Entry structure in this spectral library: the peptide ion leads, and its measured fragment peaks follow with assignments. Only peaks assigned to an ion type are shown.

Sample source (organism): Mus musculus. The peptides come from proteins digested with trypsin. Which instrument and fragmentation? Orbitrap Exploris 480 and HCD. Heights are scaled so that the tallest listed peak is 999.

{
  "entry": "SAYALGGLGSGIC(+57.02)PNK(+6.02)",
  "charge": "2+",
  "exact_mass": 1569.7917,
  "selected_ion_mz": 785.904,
  "mz": [135.123, 136.076, 159.077, 207.113, 212.104, 235.108, 267.176, 304.129, 306.147, 322.140, 347.205, 364.229, 365.182, 375.166, 393.177, 478.269, 488.252, 506.256, 507.231, 524.260, 602.291, 620.299, 694.367, 781.397, 838.418, 951.504, 1008.525, 1065.548, 1178.631, 1249.669],
  "h": [56, 905, 69, 101, 71, 184, 73, 77, 52, 705, 68, 549, 70, 123, 417, 50, 54, 116, 109, 490, 58, 57, 139, 134, 562, 161, 287, 999, 310, 165],
  "assignment": ["y1-H2O", "Y immonium", "b2", "int AY-CO", "int PN", "int AY", "y2", "b3-H2O", "int AYA", "b3", "y3-NH3", "y3", "a4", "b4-H2O", "b4", "a5", "b5-H2O", "b5", "y4-NH3", "y4", "b7-H2O", "b7", "y6", "y7", "y8", "y9", "y10", "y11", "y12", "y13"]
}
Probability: 99%

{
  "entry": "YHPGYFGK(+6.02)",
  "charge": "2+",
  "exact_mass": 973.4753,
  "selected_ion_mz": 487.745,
  "mz": [110.071, 120.081, 135.123, 136.076, 136.106, 153.133, 155.082, 210.154, 273.134, 301.130, 318.147, 357.224, 406.214, 465.213, 520.289, 577.308, 674.361],
  "h": [410, 134, 156, 237, 73, 83, 129, 136, 414, 861, 256, 252, 74, 95, 93, 121, 999],
  "assignment": ["H immonium", "F immonium", "y1-H2O", "Y immonium", "y1-NH3", "y1", "int PG", "y2", "a2", "b2", "int PGY", "y3", "y7++", "int PGYF", "y4", "y5", "y6"]
}
Probability: 99%

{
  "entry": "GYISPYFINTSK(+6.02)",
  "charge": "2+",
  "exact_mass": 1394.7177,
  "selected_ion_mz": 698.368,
  "mz": [120.081, 136.076, 157.097, 173.129, 185.093, 193.097, 201.123, 221.092, 233.128, 240.164, 261.124, 334.176, 341.213, 348.155, 403.199, 408.191, 421.207, 438.229, 455.256, 488.266, 495.225, 521.276, 531.781, 568.341, 635.323, 715.409, 878.475, 957.510, 958.506, 975.526, 1044.549, 1045.537, 1062.558, 1175.646],
  "h": [65, 400, 85, 145, 76, 872, 358, 625, 163, 69, 179, 260, 102, 72, 58, 238, 176, 68, 382, 309, 137, 81, 55, 346, 66, 505, 343, 76, 94, 999, 67, 70, 675, 95],
  "assignment": ["F immonium", "Y immonium", "int SP-CO", "int IS-CO", "int SP", "a2", "int IS", "b2", "int PY-CO", "y2", "int PY", "b3", "y3", "int SPY", "b4-H2O", "int PYF", "b4", "y4-NH3", "y4", "y8++", "int SPYF", "int PYFI", "y9++", "y5", "int PYFIN", "y6", "y7", "y8-H2O", "y8-NH3", "y8", "y9-H2O", "y9-NH3", "y9", "y10"]
}
Probability: 99%